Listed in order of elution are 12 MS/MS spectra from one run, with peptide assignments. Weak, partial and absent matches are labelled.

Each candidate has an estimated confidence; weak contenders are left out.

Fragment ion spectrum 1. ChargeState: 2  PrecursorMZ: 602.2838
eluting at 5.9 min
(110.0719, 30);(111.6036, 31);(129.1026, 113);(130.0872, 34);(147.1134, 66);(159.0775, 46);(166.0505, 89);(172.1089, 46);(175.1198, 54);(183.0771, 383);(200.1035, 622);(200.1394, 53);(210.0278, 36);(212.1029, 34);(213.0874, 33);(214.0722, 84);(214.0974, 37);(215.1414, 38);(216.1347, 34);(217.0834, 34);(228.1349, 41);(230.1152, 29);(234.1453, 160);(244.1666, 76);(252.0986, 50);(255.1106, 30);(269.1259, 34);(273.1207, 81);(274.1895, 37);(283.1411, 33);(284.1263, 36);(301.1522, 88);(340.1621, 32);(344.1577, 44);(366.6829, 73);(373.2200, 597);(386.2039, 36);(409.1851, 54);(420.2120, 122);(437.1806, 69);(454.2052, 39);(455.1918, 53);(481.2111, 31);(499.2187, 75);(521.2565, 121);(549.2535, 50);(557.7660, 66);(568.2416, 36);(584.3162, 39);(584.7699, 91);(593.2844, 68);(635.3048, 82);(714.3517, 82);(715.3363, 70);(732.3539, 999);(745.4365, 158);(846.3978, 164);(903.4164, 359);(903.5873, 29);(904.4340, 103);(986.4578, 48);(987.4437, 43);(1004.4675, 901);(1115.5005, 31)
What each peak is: 147.1134 y(1), 234.1453 y(2), 420.2120 y(4), 521.2565 y(5), 635.3048 y(6), 732.3539 y(7), 366.6829 y(7)++, 846.3978 y(8), 903.4164 y(9), 1004.4675 y(10), 200.1035 b(2), 301.1522 b(3), 129.1026 y(1)-H2O, 130.0872 y(1)-NH3, 216.1347 y(2)-H2O, 714.3517 y(7)-H2O, 715.3363 y(7)-NH3, 986.4578 y(10)-H2O, 987.4437 y(10)-NH3, 1115.5005 y(11)-NH3, 557.7660 y(11)-H2O++, 183.0771 b(2)-NH3, 283.1411 b(3)-H2O, 284.1263 b(3)-NH3, 340.1621 b(4)-H2O, 454.2052 b(5)-H2O, 455.1918 b(5)-NH3, 172.1089 a(2), 593.2844 p-H2O++, 159.0775 int(TG), 212.1029 int(NP), 217.0834 int(ES), 230.1152 int(QT), 255.1106 int(TGN-H2O), 269.1259 int(GNP), 273.1207 int(TGN), 499.2187 int(PNTGE)
Candidate: AQTGNPNTGESK 0.99

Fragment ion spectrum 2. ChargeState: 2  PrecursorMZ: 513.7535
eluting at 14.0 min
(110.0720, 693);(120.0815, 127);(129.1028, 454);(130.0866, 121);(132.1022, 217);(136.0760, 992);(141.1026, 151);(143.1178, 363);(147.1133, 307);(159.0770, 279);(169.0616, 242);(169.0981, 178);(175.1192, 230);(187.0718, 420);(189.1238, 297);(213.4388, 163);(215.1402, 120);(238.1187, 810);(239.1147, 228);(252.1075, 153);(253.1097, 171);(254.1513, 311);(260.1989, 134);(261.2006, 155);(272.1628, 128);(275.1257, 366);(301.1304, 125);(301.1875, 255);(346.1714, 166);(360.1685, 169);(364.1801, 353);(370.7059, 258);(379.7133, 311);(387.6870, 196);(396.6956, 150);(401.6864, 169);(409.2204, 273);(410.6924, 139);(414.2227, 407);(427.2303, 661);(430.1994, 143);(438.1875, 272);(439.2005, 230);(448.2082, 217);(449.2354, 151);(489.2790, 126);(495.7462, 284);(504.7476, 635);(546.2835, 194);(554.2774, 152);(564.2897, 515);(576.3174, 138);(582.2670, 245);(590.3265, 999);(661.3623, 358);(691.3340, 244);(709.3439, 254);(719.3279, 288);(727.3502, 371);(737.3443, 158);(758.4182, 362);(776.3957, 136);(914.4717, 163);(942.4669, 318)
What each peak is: 132.1022 y(1), 189.1238 y(2), 427.2303 y(4), 564.2897 y(5), 727.3502 y(6), 364.1801 y(6)++, 449.2354 y(8)++, 187.0718 b(2), 737.3443 b(6), 448.2082 b(8)++, 409.2204 y(4)-H2O, 546.2835 y(5)-H2O, 709.3439 y(6)-H2O, 169.0616 b(2)-H2O, 582.2670 b(5)-H2O, 719.3279 b(6)-H2O, 360.1685 b(6)-H2O++, 410.6924 b(7)-H2O++, 439.2005 b(8)-H2O++, 159.0770 a(2), 272.1628 a(3), 504.7476 p-H2O++, 239.1147 int(HT), 275.1257 int(HH), 301.1304 int(YH), 438.1875 int(YHH), 110.0720 imm. H, 136.0760 imm. Y
Candidate: EGIYHHTGL 0.99

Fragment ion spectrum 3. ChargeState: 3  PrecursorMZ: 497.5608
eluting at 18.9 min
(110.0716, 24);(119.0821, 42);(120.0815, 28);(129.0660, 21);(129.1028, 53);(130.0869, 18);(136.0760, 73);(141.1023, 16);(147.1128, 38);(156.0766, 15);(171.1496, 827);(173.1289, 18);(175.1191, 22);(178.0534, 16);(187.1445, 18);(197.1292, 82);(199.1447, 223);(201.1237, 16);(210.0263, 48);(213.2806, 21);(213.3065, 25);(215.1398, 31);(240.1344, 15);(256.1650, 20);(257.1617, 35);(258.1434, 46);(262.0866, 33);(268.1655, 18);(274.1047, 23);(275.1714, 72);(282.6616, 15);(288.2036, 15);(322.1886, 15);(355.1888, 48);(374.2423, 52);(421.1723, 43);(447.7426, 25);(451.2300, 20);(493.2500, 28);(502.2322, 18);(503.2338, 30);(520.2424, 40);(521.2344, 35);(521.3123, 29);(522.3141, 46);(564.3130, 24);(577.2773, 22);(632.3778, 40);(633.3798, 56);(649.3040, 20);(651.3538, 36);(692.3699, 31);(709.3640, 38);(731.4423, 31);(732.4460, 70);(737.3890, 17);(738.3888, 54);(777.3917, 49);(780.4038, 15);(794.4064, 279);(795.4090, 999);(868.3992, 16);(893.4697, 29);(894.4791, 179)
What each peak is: 175.1191 y(1), 288.2036 y(2), 577.2773 y(4), 868.3992 y(6), 503.2338 y(7)++, 215.1398 a(2), 110.0716 imm. H, 136.0760 imm. Y
Candidate: ELDQHQYC[+57.0215]ELR 0.65

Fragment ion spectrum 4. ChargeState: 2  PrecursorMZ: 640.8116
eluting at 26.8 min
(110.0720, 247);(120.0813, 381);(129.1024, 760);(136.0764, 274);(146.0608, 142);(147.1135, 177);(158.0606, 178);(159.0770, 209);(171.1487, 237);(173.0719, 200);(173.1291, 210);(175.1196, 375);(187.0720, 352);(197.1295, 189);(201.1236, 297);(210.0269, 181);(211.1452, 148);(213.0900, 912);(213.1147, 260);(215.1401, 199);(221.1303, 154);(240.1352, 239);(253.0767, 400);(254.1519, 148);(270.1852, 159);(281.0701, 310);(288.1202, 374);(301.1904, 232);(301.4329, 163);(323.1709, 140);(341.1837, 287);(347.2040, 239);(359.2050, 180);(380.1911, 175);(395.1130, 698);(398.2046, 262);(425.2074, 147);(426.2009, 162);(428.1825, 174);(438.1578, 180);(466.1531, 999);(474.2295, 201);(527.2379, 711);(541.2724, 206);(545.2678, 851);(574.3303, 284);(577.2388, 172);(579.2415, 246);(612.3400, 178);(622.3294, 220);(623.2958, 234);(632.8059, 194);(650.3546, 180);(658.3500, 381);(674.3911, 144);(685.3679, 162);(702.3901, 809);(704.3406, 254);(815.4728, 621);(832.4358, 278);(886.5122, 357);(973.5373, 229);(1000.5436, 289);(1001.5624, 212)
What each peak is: 175.1196 y(1), 347.2040 y(3), 574.3303 y(5), 702.3901 y(6), 815.4728 y(7), 886.5122 y(8), 281.0701 b(2), 395.1130 b(3), 466.1531 b(4), 685.3679 y(6)-NH3, 253.0767 a(2), 438.1578 a(4), 110.0720 imm. H
Candidate: C[+39.9949]HNALQQVTAR 0.75

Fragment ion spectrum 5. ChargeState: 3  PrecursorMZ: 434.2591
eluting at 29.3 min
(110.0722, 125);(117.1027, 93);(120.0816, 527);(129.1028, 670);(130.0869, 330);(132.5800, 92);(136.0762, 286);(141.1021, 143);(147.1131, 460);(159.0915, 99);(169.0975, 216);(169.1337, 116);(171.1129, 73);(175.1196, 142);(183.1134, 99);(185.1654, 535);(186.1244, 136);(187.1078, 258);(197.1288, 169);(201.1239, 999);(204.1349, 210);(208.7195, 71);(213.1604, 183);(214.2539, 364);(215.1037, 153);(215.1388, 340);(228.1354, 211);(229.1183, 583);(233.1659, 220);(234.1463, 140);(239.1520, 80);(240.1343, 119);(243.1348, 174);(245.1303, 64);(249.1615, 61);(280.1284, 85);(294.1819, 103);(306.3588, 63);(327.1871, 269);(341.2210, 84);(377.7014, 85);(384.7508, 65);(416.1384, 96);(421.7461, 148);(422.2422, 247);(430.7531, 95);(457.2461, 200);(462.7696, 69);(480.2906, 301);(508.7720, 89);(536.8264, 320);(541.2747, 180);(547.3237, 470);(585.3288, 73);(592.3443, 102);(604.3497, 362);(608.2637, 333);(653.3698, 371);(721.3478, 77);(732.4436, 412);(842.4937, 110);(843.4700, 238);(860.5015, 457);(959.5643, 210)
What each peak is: 147.1131 y(1), 547.3237 y(5), 732.4436 y(6), 860.5015 y(7), 430.7531 y(7)++, 959.5643 y(8), 480.2906 y(8)++, 536.8264 y(9)++, 229.1183 b(2), 129.1028 y(1)-H2O, 130.0869 y(1)-NH3, 843.4700 y(7)-NH3, 422.2422 y(7)-NH3++, 592.3443 y(10)-H2O++, 201.1239 a(2), 185.1654 int(IV-CO), 213.1604 int(IV), 215.1388 int(EI-CO), 228.1354 int(VQ), 243.1348 int(EI), 245.1303 int(PF), 341.2210 int(IVQ), 120.0816 imm. F
Candidate: VEIVQK[+57.0215]PFGVK 0.70

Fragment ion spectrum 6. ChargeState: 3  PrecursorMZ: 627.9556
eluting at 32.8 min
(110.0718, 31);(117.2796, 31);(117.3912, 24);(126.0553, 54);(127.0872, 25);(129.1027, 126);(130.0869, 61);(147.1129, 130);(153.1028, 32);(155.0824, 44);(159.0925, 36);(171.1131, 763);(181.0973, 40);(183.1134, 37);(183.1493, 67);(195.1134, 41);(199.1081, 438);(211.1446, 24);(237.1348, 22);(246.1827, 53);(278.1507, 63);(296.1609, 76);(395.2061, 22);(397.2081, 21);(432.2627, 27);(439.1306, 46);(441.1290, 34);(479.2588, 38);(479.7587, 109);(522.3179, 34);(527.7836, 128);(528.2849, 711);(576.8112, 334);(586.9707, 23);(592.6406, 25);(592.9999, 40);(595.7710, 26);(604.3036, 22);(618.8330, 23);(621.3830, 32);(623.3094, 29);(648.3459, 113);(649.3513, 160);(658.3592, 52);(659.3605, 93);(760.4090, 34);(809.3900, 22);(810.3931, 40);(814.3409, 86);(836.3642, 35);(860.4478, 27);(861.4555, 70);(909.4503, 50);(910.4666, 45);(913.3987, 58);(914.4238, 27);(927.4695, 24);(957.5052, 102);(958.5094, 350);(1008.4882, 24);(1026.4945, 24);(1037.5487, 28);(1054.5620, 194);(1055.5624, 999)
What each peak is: 147.1129 y(1), 814.3409 y(7), 1026.4945 y(9), 836.3642 y(15)++, 211.1446 b(2), 129.1027 y(1)-H2O, 130.0869 y(1)-NH3, 1008.4882 y(9)-H2O, 183.1493 a(2)
Candidate: PLGDDDDKIVGGYEC[+57.0215]TK 0.75

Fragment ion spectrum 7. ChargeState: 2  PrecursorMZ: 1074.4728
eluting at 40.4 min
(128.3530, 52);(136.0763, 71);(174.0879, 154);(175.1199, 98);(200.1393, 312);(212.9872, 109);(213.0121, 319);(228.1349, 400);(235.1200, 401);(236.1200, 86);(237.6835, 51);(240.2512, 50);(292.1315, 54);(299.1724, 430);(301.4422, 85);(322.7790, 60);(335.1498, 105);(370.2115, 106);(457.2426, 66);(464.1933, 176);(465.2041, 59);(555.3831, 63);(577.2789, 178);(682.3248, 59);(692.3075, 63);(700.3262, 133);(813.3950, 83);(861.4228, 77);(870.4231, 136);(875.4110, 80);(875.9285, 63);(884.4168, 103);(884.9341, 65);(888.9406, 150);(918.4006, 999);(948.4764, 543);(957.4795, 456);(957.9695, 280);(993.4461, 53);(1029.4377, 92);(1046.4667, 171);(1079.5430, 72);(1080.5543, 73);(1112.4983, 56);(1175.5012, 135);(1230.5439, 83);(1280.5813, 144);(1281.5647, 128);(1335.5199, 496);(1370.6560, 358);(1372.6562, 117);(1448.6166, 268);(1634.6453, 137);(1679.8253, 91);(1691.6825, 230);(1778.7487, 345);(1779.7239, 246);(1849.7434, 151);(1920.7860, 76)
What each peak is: 175.1199 y(1), 335.1498 y(2), 464.1933 y(3), 577.2789 y(4), 692.3075 y(5), 918.4006 y(7), 1046.4667 y(8), 1175.5012 y(9), 1335.5199 y(10), 1448.6166 y(11), 1691.6825 y(14), 1778.7487 y(15), 1920.7860 y(17), 228.1349 b(2), 299.1724 b(3), 370.2115 b(4), 457.2426 b(5), 700.3262 b(8), 1230.5439 b(12), 1029.4377 y(8)-NH3, 682.3248 b(8)-H2O, 200.1393 a(2)
Candidate: NIAASGGQ[+0.9840]IC[+57.0215]EQPEDIEC[+57.0215]R 0.95

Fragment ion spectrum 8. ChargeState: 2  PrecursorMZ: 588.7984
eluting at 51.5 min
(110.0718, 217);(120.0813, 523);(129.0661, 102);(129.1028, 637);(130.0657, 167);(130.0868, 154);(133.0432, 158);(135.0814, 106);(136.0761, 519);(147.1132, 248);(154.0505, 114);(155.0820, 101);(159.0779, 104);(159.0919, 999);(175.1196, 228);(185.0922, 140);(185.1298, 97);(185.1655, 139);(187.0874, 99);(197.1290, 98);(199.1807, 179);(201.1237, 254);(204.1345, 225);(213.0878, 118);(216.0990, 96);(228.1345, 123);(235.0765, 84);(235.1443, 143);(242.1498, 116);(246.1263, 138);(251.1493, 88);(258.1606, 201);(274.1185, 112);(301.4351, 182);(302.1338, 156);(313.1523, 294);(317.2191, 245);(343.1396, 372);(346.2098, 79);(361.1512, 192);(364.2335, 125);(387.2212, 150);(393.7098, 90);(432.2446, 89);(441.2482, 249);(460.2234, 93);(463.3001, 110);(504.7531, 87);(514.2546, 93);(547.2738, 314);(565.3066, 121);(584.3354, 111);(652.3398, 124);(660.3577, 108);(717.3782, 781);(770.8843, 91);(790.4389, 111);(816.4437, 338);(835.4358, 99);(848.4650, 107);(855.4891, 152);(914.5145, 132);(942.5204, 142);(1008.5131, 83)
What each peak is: 147.1132 y(1), 204.1345 y(2), 317.2191 y(3), 432.2446 y(4), 547.2738 y(5), 660.3577 y(6), 717.3782 y(7), 816.4437 y(8), 361.1512 b(3), 460.2234 b(4), 129.1028 y(1)-H2O, 130.0868 y(1)-NH3, 343.1396 b(3)-H2O, 159.0919 imm. W
Candidate: SSWVGLN[+0.9840]DIGK 0.99

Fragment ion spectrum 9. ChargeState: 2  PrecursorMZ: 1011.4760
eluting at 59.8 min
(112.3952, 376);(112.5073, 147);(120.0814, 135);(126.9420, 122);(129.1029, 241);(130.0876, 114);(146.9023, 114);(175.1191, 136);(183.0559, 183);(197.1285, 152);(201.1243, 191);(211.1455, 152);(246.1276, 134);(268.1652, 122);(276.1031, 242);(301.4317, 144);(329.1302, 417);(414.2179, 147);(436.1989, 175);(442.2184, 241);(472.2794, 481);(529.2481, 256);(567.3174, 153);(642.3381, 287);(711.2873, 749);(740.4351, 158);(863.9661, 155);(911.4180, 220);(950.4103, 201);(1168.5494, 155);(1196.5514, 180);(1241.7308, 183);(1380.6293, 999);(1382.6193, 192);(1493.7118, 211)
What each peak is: 276.1031 y(2), 711.2873 y(6), 1168.5494 y(11), 1380.6293 y(13), 1493.7118 y(14), 911.4180 y(17)++, 201.1243 b(2), 529.2481 b(5), 642.3381 b(6), 211.1455 int(LP), 329.1302 int(PAC[+57.0215]), 436.1989 int(PHNS)
Candidate: ISPAC[+57.0215]LPDSGSILPHNSPC[+57.0215] 0.90

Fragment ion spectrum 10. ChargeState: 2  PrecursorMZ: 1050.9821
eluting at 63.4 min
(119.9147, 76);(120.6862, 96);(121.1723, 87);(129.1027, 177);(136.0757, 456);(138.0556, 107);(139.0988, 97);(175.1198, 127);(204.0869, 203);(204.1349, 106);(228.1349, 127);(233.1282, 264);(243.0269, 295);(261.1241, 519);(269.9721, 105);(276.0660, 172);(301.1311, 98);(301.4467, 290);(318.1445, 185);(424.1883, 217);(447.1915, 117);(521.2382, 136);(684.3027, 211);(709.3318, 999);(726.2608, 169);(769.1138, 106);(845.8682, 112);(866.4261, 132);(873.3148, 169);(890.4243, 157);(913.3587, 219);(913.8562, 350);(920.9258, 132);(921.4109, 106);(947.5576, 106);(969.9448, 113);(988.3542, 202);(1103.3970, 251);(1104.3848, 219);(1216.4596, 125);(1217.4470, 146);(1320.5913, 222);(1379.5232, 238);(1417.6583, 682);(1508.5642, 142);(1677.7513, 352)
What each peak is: 175.1198 y(1), 866.4261 y(6), 1320.5913 y(10), 1417.6583 y(11), 709.3318 y(11)++, 1677.7513 y(13), 920.9258 y(14)++, 261.1241 b(2), 424.1883 b(3), 521.2382 b(4), 684.3027 b(5), 233.1282 a(2), 276.0660 int(DC[+57.0215]), 136.0757 imm. Y
Candidate: YPYPYPPNQDC[+57.0215]SW[+31.9898]IIR 0.35

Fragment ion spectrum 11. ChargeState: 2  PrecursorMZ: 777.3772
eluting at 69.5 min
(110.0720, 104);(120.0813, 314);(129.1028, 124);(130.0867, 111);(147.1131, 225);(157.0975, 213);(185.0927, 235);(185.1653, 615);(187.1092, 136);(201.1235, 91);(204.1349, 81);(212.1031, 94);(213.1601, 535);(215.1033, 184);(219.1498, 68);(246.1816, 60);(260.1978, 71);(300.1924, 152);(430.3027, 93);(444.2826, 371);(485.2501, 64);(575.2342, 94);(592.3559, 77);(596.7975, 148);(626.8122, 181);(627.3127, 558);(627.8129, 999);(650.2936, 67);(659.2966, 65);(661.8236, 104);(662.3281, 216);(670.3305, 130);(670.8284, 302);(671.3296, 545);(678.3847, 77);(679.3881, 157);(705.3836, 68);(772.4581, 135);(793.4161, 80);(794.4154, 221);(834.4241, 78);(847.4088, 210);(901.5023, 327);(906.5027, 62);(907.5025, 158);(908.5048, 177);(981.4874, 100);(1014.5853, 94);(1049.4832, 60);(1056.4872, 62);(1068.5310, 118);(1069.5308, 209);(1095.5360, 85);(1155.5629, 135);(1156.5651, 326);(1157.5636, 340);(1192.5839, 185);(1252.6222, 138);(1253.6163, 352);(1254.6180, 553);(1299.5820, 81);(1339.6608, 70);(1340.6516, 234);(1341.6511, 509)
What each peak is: 147.1131 y(1), 204.1349 y(2), 705.3836 y(7), 834.4241 y(8), 981.4874 y(9), 1095.5360 y(10), 1192.5839 y(11), 596.7975 y(11)++, 1339.6608 y(12), 670.3305 y(12)++, 215.1033 b(2), 129.1028 y(1)-H2O, 130.0867 y(1)-NH3, 300.1924 y(3)-NH3, 661.8236 y(12)-NH3++, 187.1092 a(2), 120.0813 imm. F
Candidate: DVFPNFEADTTIGK 0.99

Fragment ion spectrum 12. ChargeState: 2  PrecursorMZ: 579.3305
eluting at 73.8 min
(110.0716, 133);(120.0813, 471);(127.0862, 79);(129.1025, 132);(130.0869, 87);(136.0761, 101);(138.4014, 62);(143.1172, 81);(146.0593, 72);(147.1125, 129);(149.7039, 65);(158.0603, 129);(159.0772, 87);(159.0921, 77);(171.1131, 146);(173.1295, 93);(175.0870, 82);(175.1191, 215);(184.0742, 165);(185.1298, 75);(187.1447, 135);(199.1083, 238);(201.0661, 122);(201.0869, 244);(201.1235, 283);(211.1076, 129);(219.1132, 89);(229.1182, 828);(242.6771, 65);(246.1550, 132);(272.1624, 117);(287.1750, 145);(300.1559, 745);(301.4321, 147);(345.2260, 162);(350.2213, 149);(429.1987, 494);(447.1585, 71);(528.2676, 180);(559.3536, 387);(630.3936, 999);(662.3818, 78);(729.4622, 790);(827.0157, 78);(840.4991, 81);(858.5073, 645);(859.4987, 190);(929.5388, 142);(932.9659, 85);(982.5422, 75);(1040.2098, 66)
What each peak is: 175.1191 y(1), 246.1550 y(2), 345.2260 y(3), 559.3536 y(5), 630.3936 y(6), 729.4622 y(7), 858.5073 y(8), 929.5388 y(9), 229.1182 b(2), 300.1559 b(3), 429.1987 b(4), 528.2676 b(5), 840.4991 y(8)-H2O, 211.1076 b(2)-H2O, 201.1235 a(2), 272.1624 a(3), 143.1172 int(VA-CO), 171.1131 int(VA), 185.1298 int(LA), 201.0869 int(AE)
Candidate: [+27.9949]-SLAEVATLVAR 0.85

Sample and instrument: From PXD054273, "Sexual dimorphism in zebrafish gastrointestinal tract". Origin (species): Danio rerio. Sample conditions: material: gastrointestinal tract. Proteolysis: trypsin. How were the spectra acquired? On Q Exactive HF, using HCD.